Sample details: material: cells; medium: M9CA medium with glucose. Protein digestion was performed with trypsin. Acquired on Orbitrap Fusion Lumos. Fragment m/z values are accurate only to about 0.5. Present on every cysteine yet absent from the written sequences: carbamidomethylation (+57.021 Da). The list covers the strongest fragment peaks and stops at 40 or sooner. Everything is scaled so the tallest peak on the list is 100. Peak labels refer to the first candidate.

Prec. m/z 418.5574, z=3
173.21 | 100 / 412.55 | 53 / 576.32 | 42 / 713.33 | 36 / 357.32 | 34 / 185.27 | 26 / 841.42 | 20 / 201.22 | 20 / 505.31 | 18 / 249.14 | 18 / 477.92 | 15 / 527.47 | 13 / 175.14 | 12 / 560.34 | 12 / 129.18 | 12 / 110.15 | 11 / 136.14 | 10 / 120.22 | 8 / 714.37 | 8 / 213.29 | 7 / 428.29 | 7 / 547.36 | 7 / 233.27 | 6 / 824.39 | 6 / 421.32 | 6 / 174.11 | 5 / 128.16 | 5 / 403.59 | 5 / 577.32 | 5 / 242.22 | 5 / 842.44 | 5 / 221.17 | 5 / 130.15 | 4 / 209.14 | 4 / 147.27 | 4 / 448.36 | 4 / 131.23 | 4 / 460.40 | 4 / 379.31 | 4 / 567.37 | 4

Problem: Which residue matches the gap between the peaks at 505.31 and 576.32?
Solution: Gap of 71.01 observed, consistent with residue mass 71.04 for alanine (A).

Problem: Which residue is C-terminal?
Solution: Arginine [R].

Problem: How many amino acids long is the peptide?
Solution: It contains 11 residues.

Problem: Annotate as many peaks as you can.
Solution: y1 at 175.14, y4 at 505.31, y5 at 576.32, y6 at 713.33, y6^2+ at 357.32, y7 at 841.42, y7^2+ at 421.32, y8^2+ at 477.92, y9^2+ at 527.47, b2 at 201.22, y7-17 at 824.39, a2 at 173.21, precursor-18^3+ at 412.55, Imm-H at 110.15, y5 13C at 577.32, y6 13C at 714.37, y7 13C at 842.44

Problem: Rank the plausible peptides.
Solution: SLVIQHASNER (very high)

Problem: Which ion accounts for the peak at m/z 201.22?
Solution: m/z 201.22 represents b2, namely the first 2 residues (SL), charge 1+.